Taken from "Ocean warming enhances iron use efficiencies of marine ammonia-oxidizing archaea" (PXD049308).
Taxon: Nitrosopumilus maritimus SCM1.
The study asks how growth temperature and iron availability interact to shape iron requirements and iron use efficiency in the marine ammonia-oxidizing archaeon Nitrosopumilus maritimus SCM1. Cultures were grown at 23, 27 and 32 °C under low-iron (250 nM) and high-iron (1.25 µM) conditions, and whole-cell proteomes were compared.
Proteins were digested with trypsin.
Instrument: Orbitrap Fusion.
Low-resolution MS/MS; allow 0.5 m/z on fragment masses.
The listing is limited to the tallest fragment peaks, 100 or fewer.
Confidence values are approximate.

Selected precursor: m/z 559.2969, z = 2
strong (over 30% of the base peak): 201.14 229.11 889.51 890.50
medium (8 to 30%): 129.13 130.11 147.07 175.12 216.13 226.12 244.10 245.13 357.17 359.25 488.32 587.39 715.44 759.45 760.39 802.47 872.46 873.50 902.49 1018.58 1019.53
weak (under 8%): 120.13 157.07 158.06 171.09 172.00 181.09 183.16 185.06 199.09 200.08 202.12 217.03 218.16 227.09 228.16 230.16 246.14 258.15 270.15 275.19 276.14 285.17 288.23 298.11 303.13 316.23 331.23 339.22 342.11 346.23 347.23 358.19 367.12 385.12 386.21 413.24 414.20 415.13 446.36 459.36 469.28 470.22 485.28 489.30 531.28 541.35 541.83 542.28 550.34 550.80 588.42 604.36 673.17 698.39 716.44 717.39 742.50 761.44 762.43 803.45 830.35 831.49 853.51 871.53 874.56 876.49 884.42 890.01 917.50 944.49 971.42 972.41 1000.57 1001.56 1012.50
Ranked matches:
1. VESSQVEALR [almost certain]
PTMs: none; Formula: C46H80N14O18; Mass error: +1.6 ppm; Explained intensity: 46%; Bond coverage: 9 of 9; Residues the ladder does not order: none
Ion assignments: {"y1": 175.12, "y3": 359.25, "y4": 488.32, "y5": 587.39, "y6": 715.44, "y7": 802.47, "y8": 889.51, "y9": 1018.58, "b2": 229.11, "b3": 316.23, "b5": 531.28, "b7": 759.45, "b8": 830.35, "y6-NH3": 698.39, "y8-H2O": 871.53, "y8-NH3": 872.46, "y9-H2O": 1000.57, "b3-H2O": 298.11, "b4-H2O": 385.12, "a2": 201.14, "y4 iso1": 489.30, "y5 iso1": 588.42, "y6 iso1": 716.44, "y7 iso1": 803.45, "y9 iso1": 1019.53}